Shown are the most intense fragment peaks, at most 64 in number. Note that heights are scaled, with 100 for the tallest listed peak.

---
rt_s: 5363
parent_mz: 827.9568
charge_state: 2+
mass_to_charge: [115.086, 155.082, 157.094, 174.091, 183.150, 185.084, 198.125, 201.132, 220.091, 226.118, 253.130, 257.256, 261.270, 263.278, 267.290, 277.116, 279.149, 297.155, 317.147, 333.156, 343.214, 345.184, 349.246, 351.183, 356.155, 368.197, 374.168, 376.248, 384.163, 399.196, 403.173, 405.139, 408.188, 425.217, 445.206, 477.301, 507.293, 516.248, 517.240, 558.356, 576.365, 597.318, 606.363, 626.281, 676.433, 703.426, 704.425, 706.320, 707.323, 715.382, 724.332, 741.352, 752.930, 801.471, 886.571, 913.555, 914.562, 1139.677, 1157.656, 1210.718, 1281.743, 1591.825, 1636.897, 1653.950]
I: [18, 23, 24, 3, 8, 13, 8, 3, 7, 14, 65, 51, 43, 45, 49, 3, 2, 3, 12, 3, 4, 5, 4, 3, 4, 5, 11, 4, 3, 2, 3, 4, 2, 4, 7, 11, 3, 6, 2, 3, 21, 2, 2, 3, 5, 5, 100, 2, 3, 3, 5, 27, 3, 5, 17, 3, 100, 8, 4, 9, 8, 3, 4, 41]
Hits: {"[TMTpro]-ATVQPLPQAAGPSN": 0.99}
Formula: C66[13C]7H120N18[15N]2O23
Precursor mass error: -1.2 ppm
Explained intensity: 49%
Measured neutral mass: 1653.899 Da
Termini: one end was not made by the enzyme
Labelled peaks:
* 155.08 = internal-GP
* 198.13 = internal-QP-CO
* 220.09 = y2
* 226.12 = internal-QP
* 297.16 = internal-PQA
* 317.15 = y3
* 356.16 = y4-H2O
* 374.17 = y4
* 376.25 = b1
* 425.22 = internal-PQAAG
* 445.21 = y5
* 477.30 = b2
* 507.29 = internal-PLPQA
* 516.25 = y6
* 558.36 = b3-H2O
* 576.37 = b3
* 626.28 = y7-H2O
* 676.43 = a4
* 704.43 = b4
* 724.33 = y8-NH3
* 741.35 = y8
* 801.47 = b5
* 886.57 = a6
* 914.56 = b6
* 1139.68 = b8
* 1210.72 = b9
* 1281.74 = b10

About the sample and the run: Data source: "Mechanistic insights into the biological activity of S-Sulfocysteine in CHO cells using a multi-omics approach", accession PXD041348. The sample was prepared from Cricetulus griseus. Sample details: run type: fraction series; strain: CHO-K1 GS; material: cells; extract: tryptic peptides, high pH reversed-phase fraction; fraction: fraction 2. Peptides were generated by digestion with trypsin. The instrument used was timsTOF Pro.